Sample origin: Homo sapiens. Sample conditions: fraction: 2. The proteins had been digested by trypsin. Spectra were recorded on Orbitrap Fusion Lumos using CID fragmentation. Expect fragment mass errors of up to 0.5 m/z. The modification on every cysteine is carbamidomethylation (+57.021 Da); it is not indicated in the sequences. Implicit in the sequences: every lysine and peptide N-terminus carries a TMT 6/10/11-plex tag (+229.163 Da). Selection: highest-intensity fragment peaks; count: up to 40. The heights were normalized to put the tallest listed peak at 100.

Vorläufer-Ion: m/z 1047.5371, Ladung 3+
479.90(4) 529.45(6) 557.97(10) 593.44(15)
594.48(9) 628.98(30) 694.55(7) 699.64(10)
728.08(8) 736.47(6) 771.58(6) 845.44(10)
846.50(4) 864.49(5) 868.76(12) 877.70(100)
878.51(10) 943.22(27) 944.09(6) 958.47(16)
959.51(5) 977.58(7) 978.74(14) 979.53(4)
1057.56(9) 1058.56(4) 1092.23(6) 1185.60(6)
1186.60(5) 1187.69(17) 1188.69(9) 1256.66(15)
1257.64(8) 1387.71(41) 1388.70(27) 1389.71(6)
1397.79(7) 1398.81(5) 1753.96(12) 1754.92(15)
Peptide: AADDGEGIVGAAMPDSGPLPLLQDMNK
Match confidence: confident
Mods: only the fixed ones; Formula: C129[13C]8H224N32[15N]2O45S2; Error: -1.3 ppm; Intensity explained: 92%; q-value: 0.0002; From protein: SHC-transforming protein 1 (SHC1, P29353); Location: 87-113; Neutral mass: 3139.589 Da; Residues the ladder does not order: A1-G7, P14-D15, P18-L19, P20-L21, D24-K27
Interpreted peaks: 877.70 (y14++), 1387.71 (b13), 628.98 (b12++), 943.22 (y15++), 1388.70 (b13 isotope), 1187.69 (y8), 958.47 (b8), 1256.66 (b12), 593.44 (b11++), 1754.92 (y14 isotope), 978.74 (y16++), 1753.96 (y14), 868.76 (y14-H2O++), 557.97 (b10++), 845.44 (b7), 699.64 (y10++), 1057.56 (b9), 1188.69 (y8 isotope), 728.08 (y11++), 1257.64 (b12 isotope), 977.58 (y6), 694.55 (b13++), 1397.79 (y10), 1185.60 (b11), 529.45 (b9++), 736.47 (y4), 1092.23 (y19++), 771.58 (y12++), 1398.81 (y10 isotope), 864.49 (y5), 1186.60 (b11 isotope), 479.90 (b8++), 1058.56 (b9 isotope)